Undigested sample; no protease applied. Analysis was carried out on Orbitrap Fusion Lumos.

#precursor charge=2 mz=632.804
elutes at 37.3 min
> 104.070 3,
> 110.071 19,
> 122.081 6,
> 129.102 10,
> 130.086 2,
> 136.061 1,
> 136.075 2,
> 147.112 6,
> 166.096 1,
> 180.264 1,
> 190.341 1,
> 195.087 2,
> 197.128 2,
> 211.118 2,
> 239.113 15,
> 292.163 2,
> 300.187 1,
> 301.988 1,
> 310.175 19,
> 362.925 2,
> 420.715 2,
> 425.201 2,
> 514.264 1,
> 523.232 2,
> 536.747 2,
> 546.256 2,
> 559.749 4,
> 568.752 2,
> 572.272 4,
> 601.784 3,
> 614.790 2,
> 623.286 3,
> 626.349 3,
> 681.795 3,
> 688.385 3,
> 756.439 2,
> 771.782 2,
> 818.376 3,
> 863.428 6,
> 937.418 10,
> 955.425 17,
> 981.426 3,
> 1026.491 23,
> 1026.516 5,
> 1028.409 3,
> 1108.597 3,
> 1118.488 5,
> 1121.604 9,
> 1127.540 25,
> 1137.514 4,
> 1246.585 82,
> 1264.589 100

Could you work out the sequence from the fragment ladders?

Taking the precursor at m/z 632.804 with its charge of 2+, we get a neutral mass of 1263.593 Da.

y ions, from the C-terminus, starting at water plus a proton (19.018):
y1 147.112: +128.094 = K
y2 310.175: +163.063 = Y
y3 425.201: +115.026 = D
y4 572.272: +147.071 = F
y6 863.428: +291.156 = maybe K + Y; order not shown
y7 1026.491: +163.063 = Y
y8 1127.540: +101.049 = T
Step from the last y ion to MH+: 137.06 = H

The b series goes from the N-terminus, and its starting value is a proton (1.007):
b2 239.113: +238.106 = maybe H + T; order not shown
b? 955.425: +716.312 = a gap, not read here
b? 1118.488: +163.063 = Y
From the final b ion to the whole peptide (MH+ minus water): 128.10 = K

These steps get as far as HTY(291.156 Da)FDYK, leaving the gaps open.

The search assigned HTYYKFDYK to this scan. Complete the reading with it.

YK accounts for the 291.156 gap (calc. 291.158).
Total: 1263.592 Da calculated, 1263.593 Da from the precursor.

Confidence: almost certain, 99%
Peaks accounted for:
mz,ion
1264.59,p+
1127.54,y8+
1026.49,y7+
110.07,H immonium
310.18,y2+
955.43,b7+
239.11,b2+
937.42,b7-H2O+
129.10,y1-H2O+
863.43,y6+
147.11,y1+
1118.49,b8+
559.75,b8++
572.27,y4+
211.12,a2+
425.20,y3+
130.09,y1-NH3+
136.08,Y immonium
292.16,y2-H2O+